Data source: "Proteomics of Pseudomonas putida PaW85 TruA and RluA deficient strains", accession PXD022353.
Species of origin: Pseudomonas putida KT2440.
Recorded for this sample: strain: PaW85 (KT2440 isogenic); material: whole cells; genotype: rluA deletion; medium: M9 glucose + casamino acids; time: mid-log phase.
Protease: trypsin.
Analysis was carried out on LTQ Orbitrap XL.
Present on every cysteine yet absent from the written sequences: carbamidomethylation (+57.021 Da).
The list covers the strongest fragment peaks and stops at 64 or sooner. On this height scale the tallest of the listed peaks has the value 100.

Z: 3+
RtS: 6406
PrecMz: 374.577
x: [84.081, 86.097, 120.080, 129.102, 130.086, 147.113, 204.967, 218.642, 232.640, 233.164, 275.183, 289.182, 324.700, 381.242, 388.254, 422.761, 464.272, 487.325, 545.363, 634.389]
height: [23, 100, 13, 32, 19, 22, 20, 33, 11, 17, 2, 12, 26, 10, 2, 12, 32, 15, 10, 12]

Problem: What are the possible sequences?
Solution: GRLHLALTLK
Confidence: 0.99
Not ruled out: none found

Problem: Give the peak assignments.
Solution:
147.11  y1
545.36  y5
464.27  b4
232.64  b4 2+
289.18  b5 2+
324.70  b6 2+
381.24  b7 2+
129.10  y1-H2O
130.09  y1-NH3
422.76  b8-H2O 2+
84.08  immonium K-NH3
86.10  immonium L/I

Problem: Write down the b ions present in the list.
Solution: b4, b5, b6 and b7.

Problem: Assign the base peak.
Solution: The ion immonium L/I gives the peak at m/z 86.097; it corresponds to the immonium ion of leucine or isoleucine.